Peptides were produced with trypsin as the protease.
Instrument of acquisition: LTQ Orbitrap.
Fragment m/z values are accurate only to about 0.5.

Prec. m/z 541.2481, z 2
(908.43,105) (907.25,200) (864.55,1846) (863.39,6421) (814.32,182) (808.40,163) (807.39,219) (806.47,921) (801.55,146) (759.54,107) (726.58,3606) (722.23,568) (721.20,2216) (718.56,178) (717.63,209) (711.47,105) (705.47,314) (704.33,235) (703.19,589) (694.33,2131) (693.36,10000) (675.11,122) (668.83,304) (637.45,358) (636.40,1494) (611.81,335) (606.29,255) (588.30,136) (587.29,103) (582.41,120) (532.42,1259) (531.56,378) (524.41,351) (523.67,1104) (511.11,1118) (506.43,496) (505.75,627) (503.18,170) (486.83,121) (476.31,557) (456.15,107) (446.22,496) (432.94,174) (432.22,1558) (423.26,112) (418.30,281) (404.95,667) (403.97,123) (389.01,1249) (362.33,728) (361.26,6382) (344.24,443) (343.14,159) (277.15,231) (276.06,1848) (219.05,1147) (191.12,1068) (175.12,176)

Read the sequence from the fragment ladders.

With a charge of 2+, the precursor at m/z 541.2481 amounts to 1080.482 Da as a neutral molecule.

With water plus a proton (19.018) as the starting point, the y ladder from the C-terminus reads:
y2 361.26: +342.24 = a gap that could be R + W
y3 476.31: +115.05 = D
y4 636.40: +160.09 = C(+57.02)
y5 693.36: +56.96 = G
y6 806.47: +113.11 = L/I
y7 863.39: +56.92 = G
Whole peptide (MH+) minus the last y ion: 218.10 = a gap that could be A + F, or A + M(+15.99), or M + S

Stepping through the b ions from the N-terminus, beginning from a proton (1.007):
b2 219.05: +218.04 = a gap that could be A + F, or A + M(+15.99), or M + S
b3 276.06: +57.01 = G
b4 389.01: +112.95 = L/I
b5 446.22: +57.21 = G
b6 606.29: +160.07 = C(+57.02)
b7 721.20: +114.91 = D
b8 907.25: +186.05 = W
Last b ion to whole peptide (MH+, less water): 156.23 = R

That gives (218.04 Da)GLGC(+57.02)DWR; these steps do not settle the rest. L is written for L/I.

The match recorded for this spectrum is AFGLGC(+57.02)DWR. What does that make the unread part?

218.04: AF, 218.106 by calculation
Its calculated mass is 1080.481 Da, and the precursor gives 1080.482.

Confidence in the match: 99%
Peak annotations:
191.12 → a2
219.05 → b2
276.06 → b3
344.24 → y2-17
361.26 → y2
362.33 → y2 M+1
389.01 → b4
418.30 → a5
432.22 → y7^2+
446.22 → b5
476.31 → y3
505.75 → y8^2+
532.42 → p-18^2+
606.29 → b6
636.40 → y4
637.45 → y4 M+1
693.36 → y5
694.33 → y5 M+1
703.19 → b7-18
704.33 → b7-18 M+1
721.20 → b7
722.23 → b7 M+1
806.47 → y6
807.39 → y6 M+1
863.39 → y7
864.55 → y7 M+1
907.25 → b8
908.43 → b8 M+1